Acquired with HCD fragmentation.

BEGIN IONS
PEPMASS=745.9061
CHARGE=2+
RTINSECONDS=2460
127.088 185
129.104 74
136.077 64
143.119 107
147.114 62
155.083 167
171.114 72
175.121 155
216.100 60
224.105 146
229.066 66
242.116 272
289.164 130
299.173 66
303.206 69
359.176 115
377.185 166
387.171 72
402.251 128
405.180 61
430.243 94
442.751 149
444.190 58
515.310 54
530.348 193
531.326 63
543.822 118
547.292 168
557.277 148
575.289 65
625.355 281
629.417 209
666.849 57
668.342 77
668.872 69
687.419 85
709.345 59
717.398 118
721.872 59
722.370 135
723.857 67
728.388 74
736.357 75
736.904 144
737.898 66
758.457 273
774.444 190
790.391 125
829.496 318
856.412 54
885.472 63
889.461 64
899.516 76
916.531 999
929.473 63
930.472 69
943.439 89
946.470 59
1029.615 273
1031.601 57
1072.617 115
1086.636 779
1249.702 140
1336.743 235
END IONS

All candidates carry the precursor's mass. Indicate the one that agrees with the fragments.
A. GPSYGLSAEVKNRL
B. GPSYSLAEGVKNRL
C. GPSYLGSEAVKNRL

A
For the b and y ions, the match counts are 19 for A, 13 for B and 16 for C.

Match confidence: high, 99%
Ions assigned: {"127.09": "a2", "136.08": "immonium Y", "143.12": "GL-CO internal", "155.08": "b2", "171.11": "GL internal", "224.11": "b3-H2O", "242.12": "b3", "377.19": "a4", "387.17": "b4-H2O", "402.25": "y3", "405.18": "b4", "444.19": "b5-H2O", "515.31": "y9++", "530.35": "y4", "543.82": "y10++", "547.29": "a6", "557.28": "b6-H2O", "575.29": "b6", "625.36": "y11++", "629.42": "y5", "668.87": "y12++", "717.40": "y13++", "736.90": "precursor-H2O++", "758.46": "y6", "829.50": "y7", "916.53": "y8", "1029.62": "y9", "1086.64": "y10", "1249.70": "y11", "1336.74": "y12"}